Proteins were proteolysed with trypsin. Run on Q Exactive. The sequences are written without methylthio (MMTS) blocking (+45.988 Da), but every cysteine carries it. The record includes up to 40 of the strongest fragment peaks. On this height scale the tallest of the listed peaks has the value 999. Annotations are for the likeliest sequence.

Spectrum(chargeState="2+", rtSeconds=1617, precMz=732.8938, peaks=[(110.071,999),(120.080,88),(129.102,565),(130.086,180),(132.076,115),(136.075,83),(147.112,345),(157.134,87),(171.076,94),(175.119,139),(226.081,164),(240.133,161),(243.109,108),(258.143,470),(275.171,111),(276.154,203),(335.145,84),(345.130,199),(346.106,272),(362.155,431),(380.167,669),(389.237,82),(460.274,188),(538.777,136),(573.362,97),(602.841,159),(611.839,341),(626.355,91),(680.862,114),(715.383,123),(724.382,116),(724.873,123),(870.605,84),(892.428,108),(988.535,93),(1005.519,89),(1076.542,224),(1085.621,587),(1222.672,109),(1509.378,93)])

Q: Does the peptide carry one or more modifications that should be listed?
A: No, none.

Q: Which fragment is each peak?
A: 147.112: y1, 276.154: y2, 389.237: y3, 460.274: y4, 573.362: y5, 1085.621: y10, 1222.672: y11, 611.839: y11^2+, 243.109: b2, 380.167: b3, 892.428: b8, 1005.519: b9, 1076.542: b10, 538.777: b10^2+, 129.102: y1-18, 130.086: y1-17, 258.143: y2-18, 602.841: y11-18^2+, 226.081: b2-17, 362.155: b3-18, 724.382: p-17^2+, 110.071: imm(H)

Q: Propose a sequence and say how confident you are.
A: NQHPNTSLLAIEK (99%)

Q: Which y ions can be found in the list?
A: y1, y2, y3, y4, y5, y10 and y11.

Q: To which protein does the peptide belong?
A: Large ribosomal subunit protein eL33 (LOC103515989, A0A3Q0J764), residues 81 to 93; the same sequence is also encoded elsewhere (other genes: 1).

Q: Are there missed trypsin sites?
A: None.